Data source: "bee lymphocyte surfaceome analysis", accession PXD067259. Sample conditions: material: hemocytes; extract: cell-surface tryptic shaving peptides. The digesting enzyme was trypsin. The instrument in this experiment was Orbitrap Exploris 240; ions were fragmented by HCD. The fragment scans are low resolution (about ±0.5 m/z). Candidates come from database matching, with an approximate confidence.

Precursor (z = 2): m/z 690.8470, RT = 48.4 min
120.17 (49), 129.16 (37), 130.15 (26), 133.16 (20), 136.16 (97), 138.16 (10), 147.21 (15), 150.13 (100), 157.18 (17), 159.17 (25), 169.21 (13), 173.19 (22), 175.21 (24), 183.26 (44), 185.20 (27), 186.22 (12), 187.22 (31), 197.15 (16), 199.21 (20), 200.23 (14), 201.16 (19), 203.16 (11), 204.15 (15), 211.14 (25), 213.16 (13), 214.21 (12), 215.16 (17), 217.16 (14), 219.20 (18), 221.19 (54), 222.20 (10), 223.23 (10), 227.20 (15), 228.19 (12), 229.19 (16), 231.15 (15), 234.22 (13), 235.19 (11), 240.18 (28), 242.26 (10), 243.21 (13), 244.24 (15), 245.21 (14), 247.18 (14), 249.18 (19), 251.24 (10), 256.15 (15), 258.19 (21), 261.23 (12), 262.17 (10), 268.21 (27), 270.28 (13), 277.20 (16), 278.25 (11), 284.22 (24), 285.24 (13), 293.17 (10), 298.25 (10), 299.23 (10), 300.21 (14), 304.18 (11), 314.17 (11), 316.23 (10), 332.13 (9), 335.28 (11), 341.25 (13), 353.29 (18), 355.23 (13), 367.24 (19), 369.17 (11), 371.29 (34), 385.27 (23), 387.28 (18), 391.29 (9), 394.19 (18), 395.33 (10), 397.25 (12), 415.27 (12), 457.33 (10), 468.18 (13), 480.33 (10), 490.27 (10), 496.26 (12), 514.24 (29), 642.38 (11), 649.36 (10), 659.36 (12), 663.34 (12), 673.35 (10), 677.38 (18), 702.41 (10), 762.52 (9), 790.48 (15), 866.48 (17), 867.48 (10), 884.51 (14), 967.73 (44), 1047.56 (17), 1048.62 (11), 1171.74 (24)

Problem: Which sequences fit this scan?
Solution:
- EKLPWTEYLAM (prob. 0.99)

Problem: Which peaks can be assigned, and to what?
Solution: y1 (150.13); y2 (221.19); b2 (258.19); b3 (371.29); b4 (468.18); b7 (884.51); b8 (1047.56); y2-18 (203.16); y3-18 (316.23); b2-18 (240.18); b3-18 (353.29); b7-18 (866.48); imm(Y) (136.16); imm(W) (159.17); b8 isotope (1048.62)

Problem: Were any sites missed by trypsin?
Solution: 1 left uncut: after K2.

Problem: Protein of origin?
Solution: Reticulocalbin-3 (411647, A0A7M7R8D8), residues 125 to 135.